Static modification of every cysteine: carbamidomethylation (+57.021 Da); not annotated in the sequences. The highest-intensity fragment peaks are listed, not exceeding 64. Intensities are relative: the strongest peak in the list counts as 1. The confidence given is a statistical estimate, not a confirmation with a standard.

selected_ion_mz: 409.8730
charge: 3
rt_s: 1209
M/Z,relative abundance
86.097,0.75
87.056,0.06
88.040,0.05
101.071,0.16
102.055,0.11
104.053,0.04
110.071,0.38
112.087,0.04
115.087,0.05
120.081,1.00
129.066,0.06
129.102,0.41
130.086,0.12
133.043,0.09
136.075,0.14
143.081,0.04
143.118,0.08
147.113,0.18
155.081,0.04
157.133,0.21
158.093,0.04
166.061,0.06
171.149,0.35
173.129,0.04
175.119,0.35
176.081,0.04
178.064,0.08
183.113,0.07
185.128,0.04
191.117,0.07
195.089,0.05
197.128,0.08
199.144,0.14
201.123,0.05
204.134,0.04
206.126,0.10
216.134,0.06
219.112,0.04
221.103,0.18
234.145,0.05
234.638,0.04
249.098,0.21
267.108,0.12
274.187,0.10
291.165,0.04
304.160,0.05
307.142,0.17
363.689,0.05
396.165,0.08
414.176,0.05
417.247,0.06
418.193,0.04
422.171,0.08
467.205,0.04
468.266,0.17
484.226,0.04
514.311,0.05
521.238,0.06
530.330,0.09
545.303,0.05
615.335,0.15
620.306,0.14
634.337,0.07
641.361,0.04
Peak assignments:
mz,ion
101.071,Imm-Q
102.055,a1+
110.071,Imm-H
112.087,Imm-R-NH3
120.081,Imm-F
158.093,y1-NH3+
175.119,y1+
206.126,y3++
234.638,y4++
249.098,b2-H2O+
267.108,b2+
274.187,y2+
307.142,b5++
363.689,y6-NH3++
396.165,b3-H2O+
414.176,b3+
467.205,b4-H2O+
468.266,y4+
484.226,internal HFAQ
615.335,y5+
Call: EHFAQFGHVR (0.99)
Elemental formula: C56H78N18O14; Theoretical neutral mass: 1226.5945 Da; Precursor mass error: +2.2 ppm; Bonds covered: 7 of 9; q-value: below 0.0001; Species: Homo sapiens; Stretches of unproven order: E1-H2, A4-Q5

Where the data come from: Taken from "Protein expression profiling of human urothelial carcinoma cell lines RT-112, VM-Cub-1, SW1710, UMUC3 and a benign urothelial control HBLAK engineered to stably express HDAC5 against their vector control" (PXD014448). The sample is from Homo sapiens. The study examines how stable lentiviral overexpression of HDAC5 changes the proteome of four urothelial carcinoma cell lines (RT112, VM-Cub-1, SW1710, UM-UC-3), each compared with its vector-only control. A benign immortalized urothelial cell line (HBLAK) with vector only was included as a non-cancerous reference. The sample: strain: UM-UC-3; material: cultured cells; genotype: HDAC5 overexpression (lentiviral); health: urothelial carcinoma; medium: DMEM GlutaMAX with 10% fetal calf serum. Proteolytic enzyme: trypsin. Instrument = Q Exactive; fragmentation = HCD.